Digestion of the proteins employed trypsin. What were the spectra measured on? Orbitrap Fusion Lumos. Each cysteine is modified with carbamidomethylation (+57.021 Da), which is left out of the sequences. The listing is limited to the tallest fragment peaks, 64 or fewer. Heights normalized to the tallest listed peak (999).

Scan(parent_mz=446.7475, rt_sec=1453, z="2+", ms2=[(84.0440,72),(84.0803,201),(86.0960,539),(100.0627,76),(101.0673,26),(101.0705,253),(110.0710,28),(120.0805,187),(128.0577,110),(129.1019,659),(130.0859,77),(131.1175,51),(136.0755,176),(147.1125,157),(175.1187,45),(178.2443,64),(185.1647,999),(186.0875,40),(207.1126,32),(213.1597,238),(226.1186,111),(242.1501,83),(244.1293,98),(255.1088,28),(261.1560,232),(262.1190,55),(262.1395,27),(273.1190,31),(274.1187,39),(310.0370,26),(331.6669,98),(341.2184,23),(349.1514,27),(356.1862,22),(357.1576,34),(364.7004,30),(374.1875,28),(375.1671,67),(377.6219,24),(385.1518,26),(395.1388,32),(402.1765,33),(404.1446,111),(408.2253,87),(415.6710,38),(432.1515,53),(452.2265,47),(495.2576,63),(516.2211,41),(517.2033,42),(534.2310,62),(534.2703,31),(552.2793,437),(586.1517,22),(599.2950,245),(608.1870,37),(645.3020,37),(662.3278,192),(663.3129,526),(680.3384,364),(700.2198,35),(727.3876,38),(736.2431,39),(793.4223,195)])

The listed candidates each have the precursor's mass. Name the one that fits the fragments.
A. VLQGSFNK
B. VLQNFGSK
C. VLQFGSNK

A
Matched b and y ions by option: 9 for A, 6 for B and 7 for C.

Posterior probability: 99%
Fragment matches: 84.0440 -> imm Q-NH3, 84.0803 -> imm K-NH3, 86.0960 -> imm L/I, 101.0705 -> imm Q, 120.0805 -> imm F, 129.1019 -> y1-H2O+, 130.0859 -> y1-NH3+, 147.1125 -> y1+, 185.1647 -> a2+, 186.0875 -> int QG, 213.1597 -> b2+, 242.1501 -> int LQ, 244.1293 -> y2-NH3+, 255.1088 -> int QGS-H2O, 261.1560 -> y2+, 262.1190 -> int FN, 273.1190 -> int QGS, 331.6669 -> y6-H2O++, 341.2184 -> b3+, 349.1514 -> int SFN, 408.2253 -> y3+, 495.2576 -> y4+, 534.2703 -> y5-H2O+, 552.2793 -> y5+, 662.3278 -> y6-H2O+, 663.3129 -> y6-NH3+, 680.3384 -> y6+, 793.4223 -> y7+